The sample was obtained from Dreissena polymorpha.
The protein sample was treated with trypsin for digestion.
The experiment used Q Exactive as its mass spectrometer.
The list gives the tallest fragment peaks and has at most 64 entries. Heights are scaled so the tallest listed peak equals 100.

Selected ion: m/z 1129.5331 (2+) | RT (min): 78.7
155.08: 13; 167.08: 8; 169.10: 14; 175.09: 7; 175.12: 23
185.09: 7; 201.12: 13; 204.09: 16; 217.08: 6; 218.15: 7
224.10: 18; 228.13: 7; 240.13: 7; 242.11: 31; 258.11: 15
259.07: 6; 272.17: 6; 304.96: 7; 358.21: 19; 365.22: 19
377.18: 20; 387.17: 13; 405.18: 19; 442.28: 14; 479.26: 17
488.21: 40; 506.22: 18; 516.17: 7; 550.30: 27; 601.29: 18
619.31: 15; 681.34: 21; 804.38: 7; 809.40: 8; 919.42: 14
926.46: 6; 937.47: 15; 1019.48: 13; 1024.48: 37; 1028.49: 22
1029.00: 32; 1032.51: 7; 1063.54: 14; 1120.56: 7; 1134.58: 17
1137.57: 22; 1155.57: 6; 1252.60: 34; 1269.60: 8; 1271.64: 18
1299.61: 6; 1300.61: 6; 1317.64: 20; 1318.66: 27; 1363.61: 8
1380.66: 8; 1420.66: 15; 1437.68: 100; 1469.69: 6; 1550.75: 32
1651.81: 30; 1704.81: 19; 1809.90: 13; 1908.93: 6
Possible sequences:
* AMPGSYTIGQDLSQQMANFAK, firm, 99%
Mods: none; Calculated mass: 2257.0507 Da; Precursor error: +0.4 ppm; Share of listed intensity explained: 57%; Cleavages seen: 15 of 20; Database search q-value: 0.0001; Order taken from the database: A1-M2, P3-Y6, A20-K21
Ions assigned: y13+ (1437.68), y9+ (1024.48), y11+ (1252.60), y14+ (1550.75), y19++ isotope (1029.00), internal-PGS (242.11), y15+ (1651.81), y5+ (550.30), y10+ (1137.57), y19++ (1028.49), y6+ (681.34), y3+ (365.22), internal-PGSY (405.18), internal-PGS-H2O (224.10), internal-PGSYT (506.22), y4+ (479.26), internal-PGSYTI (619.31), y13-NH3+ (1420.66), y8+ (937.47), internal-PG (155.08), y2-NH3+ (201.12), y19-H2O++ (1019.48), y7+ (809.40), y12+ (1380.66), y12-NH3+ (1363.61), y2+ (218.15), y10-NH3+ (1120.56), a2+ (175.09)